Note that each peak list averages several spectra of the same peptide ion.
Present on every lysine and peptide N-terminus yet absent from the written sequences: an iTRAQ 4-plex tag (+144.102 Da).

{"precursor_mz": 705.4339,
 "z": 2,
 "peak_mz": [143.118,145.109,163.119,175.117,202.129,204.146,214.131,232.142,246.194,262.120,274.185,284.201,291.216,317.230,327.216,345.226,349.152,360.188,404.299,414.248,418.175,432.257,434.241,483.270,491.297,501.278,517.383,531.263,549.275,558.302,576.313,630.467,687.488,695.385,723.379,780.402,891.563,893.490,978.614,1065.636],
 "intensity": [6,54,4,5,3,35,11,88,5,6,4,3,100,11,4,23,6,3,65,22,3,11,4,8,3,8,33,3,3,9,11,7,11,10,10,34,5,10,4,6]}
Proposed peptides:
1) SISSGFGILLK (confidence 0.99)
Modifications: only the fixed ones | Molecular formula: C60[13C]6H112N14[15N]2O17 | Monoisotopic mass: 1408.8533 Da | Matched intensity: 90% | Residues whose order the peaks leave open: S4-G5
Assignments:
mz,ion
291.216,y1
404.299,y2
517.383,y3
630.467,y4
687.488,y5
978.614,y8
1065.636,y9
232.142,b1
345.226,b2
432.257,b3
576.313,b5
723.379,b6
780.402,b7
893.490,b8
274.185,y1-NH3
327.216,b2-H2O
414.248,b3-H2O
501.278,b4-H2O
558.302,b5-H2O
204.146,a1
317.230,a2
695.385,a6
262.120,internal GFG
284.201,internal GIL
349.152,internal SGFG
145.109,intact tag

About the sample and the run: organism=Arabidopsis thaliana. The spectra were recorded with HCD fragmentation.